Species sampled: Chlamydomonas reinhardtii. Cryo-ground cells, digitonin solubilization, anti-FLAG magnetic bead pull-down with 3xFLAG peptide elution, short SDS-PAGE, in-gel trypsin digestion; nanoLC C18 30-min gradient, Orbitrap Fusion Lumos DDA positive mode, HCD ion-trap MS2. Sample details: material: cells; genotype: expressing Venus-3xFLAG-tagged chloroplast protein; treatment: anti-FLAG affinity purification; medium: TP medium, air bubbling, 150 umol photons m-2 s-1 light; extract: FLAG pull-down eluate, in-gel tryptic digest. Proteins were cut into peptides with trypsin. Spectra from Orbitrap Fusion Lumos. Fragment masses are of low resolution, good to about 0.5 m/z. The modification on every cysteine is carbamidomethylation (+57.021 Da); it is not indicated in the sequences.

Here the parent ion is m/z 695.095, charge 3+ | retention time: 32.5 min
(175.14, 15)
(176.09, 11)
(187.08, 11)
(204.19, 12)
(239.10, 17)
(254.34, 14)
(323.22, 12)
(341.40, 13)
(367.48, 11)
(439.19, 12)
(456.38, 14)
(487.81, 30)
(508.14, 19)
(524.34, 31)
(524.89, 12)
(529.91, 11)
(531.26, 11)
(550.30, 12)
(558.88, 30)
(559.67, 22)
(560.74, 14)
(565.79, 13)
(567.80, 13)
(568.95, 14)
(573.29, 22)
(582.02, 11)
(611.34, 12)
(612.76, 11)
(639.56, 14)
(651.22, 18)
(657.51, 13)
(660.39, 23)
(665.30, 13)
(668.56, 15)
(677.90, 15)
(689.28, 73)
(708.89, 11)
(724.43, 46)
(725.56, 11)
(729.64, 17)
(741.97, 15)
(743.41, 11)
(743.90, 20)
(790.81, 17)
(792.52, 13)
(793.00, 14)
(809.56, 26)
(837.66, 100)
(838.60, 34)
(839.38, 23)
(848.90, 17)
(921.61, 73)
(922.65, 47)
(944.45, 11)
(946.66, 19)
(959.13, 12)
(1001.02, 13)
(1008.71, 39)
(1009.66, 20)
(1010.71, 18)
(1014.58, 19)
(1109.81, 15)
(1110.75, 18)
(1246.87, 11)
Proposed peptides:
1) RLVELLLHTSPGVLVPALR | 0.99
Modified residues: none; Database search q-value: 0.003; Protein match: Importin subunit alpha (CHLRE_04g215850v5, A8J9Q1); Location: 289-307; Neutral mass: 2082.263 Da; Order not shown by the fragments: R1-L5, P11-V13, L14-V15, P16-L18
Annotated peaks:
175.14,y1
456.38,y4
668.56,y6
921.61,y9
1008.71,y10
1109.81,y11
1246.87,y12
611.34,b5
724.43,b6
837.66,b7
487.81,b8^2
582.02,b10^2
708.89,b13^2
341.40,a3 or y3-H2O
689.28,precursor-H2O^3
725.56,b6 13C
838.60,b7 13C
922.65,y9 13C
1009.66,y10 13C